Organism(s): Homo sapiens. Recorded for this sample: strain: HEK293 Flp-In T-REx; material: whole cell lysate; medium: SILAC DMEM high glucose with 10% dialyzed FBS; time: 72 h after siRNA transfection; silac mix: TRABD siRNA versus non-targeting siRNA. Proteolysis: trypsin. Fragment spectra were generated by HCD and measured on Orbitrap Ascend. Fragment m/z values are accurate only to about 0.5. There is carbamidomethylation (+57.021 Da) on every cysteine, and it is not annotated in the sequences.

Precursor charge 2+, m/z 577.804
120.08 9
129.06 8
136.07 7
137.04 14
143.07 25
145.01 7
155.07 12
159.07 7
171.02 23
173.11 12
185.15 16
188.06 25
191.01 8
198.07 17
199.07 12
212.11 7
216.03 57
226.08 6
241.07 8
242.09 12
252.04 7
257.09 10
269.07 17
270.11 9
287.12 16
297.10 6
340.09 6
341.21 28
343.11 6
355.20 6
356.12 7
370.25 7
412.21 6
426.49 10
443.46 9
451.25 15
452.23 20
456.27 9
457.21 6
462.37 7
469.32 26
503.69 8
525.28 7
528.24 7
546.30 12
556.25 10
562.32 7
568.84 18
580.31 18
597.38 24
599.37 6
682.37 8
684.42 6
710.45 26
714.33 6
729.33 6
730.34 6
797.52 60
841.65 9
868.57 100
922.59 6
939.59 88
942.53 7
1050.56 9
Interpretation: NTAASLQQWK(+8) [99%]
Chemical formula: C44[13C]6H79N13[15N]2O16; Calculated mass: 1153.5971 Da; Matched intensity: 60%; Bond coverage: 7 of 9; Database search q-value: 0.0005; Order not fixed by the main ion series: N1-T2, Q8-W9
Ions assigned: 155.07 (y1); 159.07 (imm W); 188.06 (a2); 198.07 (b2-H2O); 216.03 (b2); 269.07 (b3-H2O); 287.12 (b3); 340.09 (b4-H2O); 341.21 (y2 or b4-NH3); 451.25 (y3-H2O); 452.23 (y3-NH3); 469.32 (y3); 568.84 (precursor-H2O++); 580.31 (y4-NH3); 597.38 (y4); 710.45 (y5); 797.52 (y6); 868.57 (y7); 922.59 (y8-NH3); 939.59 (y8)